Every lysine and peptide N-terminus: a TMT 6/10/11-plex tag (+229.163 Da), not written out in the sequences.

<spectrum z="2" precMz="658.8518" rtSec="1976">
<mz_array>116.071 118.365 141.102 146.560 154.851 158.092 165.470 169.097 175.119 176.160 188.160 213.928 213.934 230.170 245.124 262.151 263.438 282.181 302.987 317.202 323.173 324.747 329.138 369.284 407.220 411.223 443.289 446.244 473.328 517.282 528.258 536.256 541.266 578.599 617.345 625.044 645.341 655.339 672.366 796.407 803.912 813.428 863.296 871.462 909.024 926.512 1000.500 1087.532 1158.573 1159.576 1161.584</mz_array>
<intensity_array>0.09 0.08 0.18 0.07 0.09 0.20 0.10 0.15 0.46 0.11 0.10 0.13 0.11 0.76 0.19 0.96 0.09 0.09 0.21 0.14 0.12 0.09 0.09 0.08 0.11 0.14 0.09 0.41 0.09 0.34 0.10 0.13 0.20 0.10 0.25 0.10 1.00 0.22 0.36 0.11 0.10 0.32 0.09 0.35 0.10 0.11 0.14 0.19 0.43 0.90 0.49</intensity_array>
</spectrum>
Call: SEAQPALESR (confidence 99%)
Chemical formula: C52[13C]4H94N15[15N]O20 | Precursor mass error: -3.4 ppm | Cleavages seen: 8 of 9 | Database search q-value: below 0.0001 | Protein match: Caveolae associated protein 3 (CAVIN3, F7DT73) | Residues: 215-224 | Precursor neutral mass: 1315.689 Da | Residues whose order the peaks leave open: P5-A6
Fragment ions: 141.10 -> int. PA-28; 158.09 -> y1-17; 169.10 -> int. PA; 175.12 -> y1; 230.17 -> intact tag; 245.12 -> y2-17; 262.15 -> y2; 282.18 -> int. PAL; 317.20 -> b1; 411.22 -> int. PALE; 446.24 -> b2; 517.28 -> b3; 617.35 -> a4; 645.34 -> b4; 655.34 -> y6-17; 672.37 -> y6; 796.41 -> b6-17; 813.43 -> b6; 871.46 -> y8; 926.51 -> b7; 1000.50 -> y9

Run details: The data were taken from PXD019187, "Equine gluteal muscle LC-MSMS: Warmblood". Organism: Equus caballus. Digestion was done with trypsin. Tandem mass spectra were obtained on Q Exactive HF.